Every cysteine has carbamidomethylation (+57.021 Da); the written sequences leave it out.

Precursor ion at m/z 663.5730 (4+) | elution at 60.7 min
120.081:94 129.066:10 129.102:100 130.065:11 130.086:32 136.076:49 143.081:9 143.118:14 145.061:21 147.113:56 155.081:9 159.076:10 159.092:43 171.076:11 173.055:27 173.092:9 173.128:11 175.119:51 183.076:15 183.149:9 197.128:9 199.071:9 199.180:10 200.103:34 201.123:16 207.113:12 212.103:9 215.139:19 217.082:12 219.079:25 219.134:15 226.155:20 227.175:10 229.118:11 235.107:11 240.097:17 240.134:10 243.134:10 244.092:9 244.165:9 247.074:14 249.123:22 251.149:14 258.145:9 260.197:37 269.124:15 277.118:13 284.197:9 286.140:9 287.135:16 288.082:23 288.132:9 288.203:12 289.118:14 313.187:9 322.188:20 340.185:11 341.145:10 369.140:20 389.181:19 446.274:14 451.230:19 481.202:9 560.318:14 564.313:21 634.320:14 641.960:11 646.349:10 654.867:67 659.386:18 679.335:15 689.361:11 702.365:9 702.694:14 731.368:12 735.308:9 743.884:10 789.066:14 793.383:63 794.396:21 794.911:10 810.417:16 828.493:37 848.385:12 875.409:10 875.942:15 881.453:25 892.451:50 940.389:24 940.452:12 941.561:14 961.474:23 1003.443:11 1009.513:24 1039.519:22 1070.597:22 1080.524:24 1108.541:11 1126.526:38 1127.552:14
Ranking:
- N(deam)GDTASPKEYTAGREADDIVNWLK 0.99
Mods: deamidation on N1
Chemical formula: C114H175N31O42
Calculated mass: 2650.2511 Da
Error: +4.4 ppm
Intensity explained: 26%
Species: Homo sapiens
Peak assignments: {"y1-H2O": 129.102, "y1-NH3": 130.086, "immonium Y": 136.076, "a2": 145.061, "y1": 147.113, "immonium W": 159.092, "b2": 173.055, "y2": 260.197, "b3": 288.082, "internal SPK": 313.187, "y3": 446.274, "y4": 560.318, "y5": 659.386, "y18^3": 702.365, "y18^3 13C": 702.694, "y19^3": 731.368, "y13^2": 743.884, "y15^2": 875.942, "y16^2": 940.452}

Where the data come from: Species: Homo sapiens. Sample details: clinical group: histologically normal; time: fetal; material: liver; extract: basic reversed-phase peptide fractionation; method: basic reversed-phase fractionation, LTQ Orbitrap Elite; fraction: 07. Enzyme used for proteolysis: trypsin. Which fragmentation method? HCD.